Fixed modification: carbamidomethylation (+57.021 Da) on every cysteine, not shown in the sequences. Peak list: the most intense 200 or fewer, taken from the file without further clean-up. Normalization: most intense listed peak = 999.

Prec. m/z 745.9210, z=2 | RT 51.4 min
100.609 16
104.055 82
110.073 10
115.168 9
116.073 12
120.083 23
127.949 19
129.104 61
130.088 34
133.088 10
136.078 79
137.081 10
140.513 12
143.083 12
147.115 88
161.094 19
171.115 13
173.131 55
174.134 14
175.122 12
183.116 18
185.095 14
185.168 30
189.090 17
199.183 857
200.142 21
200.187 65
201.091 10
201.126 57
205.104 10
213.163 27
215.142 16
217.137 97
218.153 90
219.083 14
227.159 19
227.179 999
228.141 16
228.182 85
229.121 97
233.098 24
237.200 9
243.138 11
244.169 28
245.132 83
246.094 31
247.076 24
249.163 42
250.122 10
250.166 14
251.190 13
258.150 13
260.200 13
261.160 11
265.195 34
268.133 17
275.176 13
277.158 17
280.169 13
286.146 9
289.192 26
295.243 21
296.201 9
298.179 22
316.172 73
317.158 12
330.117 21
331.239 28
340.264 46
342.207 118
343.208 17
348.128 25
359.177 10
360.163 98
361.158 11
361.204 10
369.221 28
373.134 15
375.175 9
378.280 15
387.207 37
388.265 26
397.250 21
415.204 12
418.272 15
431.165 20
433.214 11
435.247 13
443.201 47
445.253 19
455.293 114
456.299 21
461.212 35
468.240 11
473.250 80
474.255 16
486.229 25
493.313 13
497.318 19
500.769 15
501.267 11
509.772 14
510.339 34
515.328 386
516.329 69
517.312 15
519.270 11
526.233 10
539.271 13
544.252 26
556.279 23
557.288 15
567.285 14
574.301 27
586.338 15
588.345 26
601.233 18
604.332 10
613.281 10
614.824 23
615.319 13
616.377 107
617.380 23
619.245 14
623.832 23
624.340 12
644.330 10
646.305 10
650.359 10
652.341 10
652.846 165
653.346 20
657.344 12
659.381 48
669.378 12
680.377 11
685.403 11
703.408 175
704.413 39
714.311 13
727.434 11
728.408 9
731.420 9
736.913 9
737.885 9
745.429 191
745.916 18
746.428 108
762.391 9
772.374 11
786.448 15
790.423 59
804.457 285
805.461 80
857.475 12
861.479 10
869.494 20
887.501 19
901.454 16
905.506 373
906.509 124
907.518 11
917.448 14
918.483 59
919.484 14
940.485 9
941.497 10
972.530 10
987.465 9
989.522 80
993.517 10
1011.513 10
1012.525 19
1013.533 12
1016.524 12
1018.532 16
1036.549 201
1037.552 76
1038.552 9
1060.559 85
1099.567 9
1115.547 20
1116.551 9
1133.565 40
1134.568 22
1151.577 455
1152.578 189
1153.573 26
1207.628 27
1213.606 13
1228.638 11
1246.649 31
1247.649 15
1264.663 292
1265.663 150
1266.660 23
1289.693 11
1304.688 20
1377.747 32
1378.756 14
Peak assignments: 147.115 -> y1; 218.153 -> y2; 331.239 -> y3; 418.272 -> y4; 515.328 -> y5; 616.377 -> y6; 703.408 -> y7; 804.457 -> y8; 905.506 -> y9; 1036.549 -> y10; 1151.577 -> y11; 1264.663 -> y12; 1377.747 -> y13; 227.179 -> b2; 340.264 -> b3; 455.293 -> b4; 586.338 -> b5; 129.104 -> y1-H2O; 130.088 -> y1-NH3; 200.142 -> y2-H2O; 201.126 -> y2-NH3; 497.318 -> y5-H2O; 685.403 -> y7-H2O; 786.448 -> y8-H2O; 887.501 -> y9-H2O; 1018.532 -> y10-H2O; 509.772 -> y10-H2O 2+; 1133.565 -> y11-H2O; 567.285 -> y11-H2O 2+; 1246.649 -> y12-H2O; 623.832 -> y12-H2O 2+; 680.377 -> y13-H2O 2+; 669.378 -> b6-H2O; 199.183 -> a2; 736.913 -> prec-H2O 2+; 745.916 -> prec 2+; 161.094 -> int TS-CO; 185.095 -> int PS; 189.090 -> int TS; 205.104 -> int MT-CO; 219.083 -> int DM-CO; 229.121 -> int ID; 233.098 -> int MT; 247.076 -> int DM; 268.133 -> int STP-H2O; 280.169 -> int PSL-H2O; 286.146 -> int STP; 298.179 -> int PSL; 330.117 -> int DMT-H2O; 342.207 -> int LID; 348.128 -> int DMT; 360.163 -> int IDM; 369.221 -> int PSLA; 461.212 -> int IDMT; 473.250 -> int LIDM; 104.055 -> immonium M; 200.187 -> a2 isotope; 228.182 -> b2 isotope; 343.208 -> int LID isotope; 456.299 -> b4 isotope; 474.255 -> int LIDM isotope; 516.329 -> y5 isotope; 617.380 -> y6 isotope; 704.413 -> y7 isotope; 805.461 -> y8 isotope; 906.509 -> y9 isotope; 907.518 -> y9 2nd isotope; 1037.552 -> y10 isotope; 1038.552 -> y10 2nd isotope; 1134.568 -> y11-H2O isotope; 1152.578 -> y11 isotope; 1153.573 -> y11 2nd isotope; 1247.649 -> y12-H2O isotope; 1265.663 -> y12 isotope; 1266.660 -> y12 2nd isotope; 1378.756 -> y13 isotope
Call: ILIDMTTSTPSLAK
Estimated confidence: 0.99
Calculated monoisotopic mass: 1489.8062 Da
Intensity explained: 70%
Bonds covered: 13 of 13
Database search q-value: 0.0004
Source protein: Oxidoreductase (CKN69_08000, A0A7Z8G4S7)
Protein positions: 90-103
Taxon: Carnobacterium divergens
Stretches of unproven order: none

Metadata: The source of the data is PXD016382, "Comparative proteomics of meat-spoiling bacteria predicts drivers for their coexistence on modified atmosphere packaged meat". The proteins were cleaved with trypsin. Mass spectrometer Q Exactive HF-X, fragmentation HCD.